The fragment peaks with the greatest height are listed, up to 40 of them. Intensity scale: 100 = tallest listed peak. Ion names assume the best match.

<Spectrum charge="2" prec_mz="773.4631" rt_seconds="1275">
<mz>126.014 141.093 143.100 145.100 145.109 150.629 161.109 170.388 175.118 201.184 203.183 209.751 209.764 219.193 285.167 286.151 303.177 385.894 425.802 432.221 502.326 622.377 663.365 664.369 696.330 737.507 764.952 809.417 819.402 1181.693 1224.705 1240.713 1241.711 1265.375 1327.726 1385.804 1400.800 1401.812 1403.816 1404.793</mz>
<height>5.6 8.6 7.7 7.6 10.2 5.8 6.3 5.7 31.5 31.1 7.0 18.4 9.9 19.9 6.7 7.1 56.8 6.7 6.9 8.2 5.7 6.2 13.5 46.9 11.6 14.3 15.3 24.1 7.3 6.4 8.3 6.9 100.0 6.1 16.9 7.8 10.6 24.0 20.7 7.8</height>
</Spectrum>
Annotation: 175.118 is y1 +R | 303.177 is y2 +Q | 432.221 is y3 +E | 696.330 is y5 +TY | 809.417 is y6 +L | 737.507 is b1 +[iTRAQ8plex]-K[iTRAQ8plex] | 622.377 is b5^2 | 285.167 is y2-H2O | 286.151 is y2-NH3 | 764.952 is parent-NH3^2
Candidates, best first:
1. [iTRAQ8plex]-K[iTRAQ8plex]LTYEQR 98%
Modified residues: an iTRAQ 8-plex tag on the N-terminus and an iTRAQ 8-plex tag on K1
Intensity explained: 29%
Backbone bonds with an ion: 5 of 6
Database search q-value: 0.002
Precursor neutral mass: 1544.912 Da
Residues whose order the peaks leave open: T3-Y4

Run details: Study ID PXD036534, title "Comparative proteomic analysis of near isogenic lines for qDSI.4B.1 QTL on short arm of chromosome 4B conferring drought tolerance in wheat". The sample under study is from Triticum aestivum. Peptides were generated by digestion with trypsin. Mass spectrometer used: Q Exactive HF.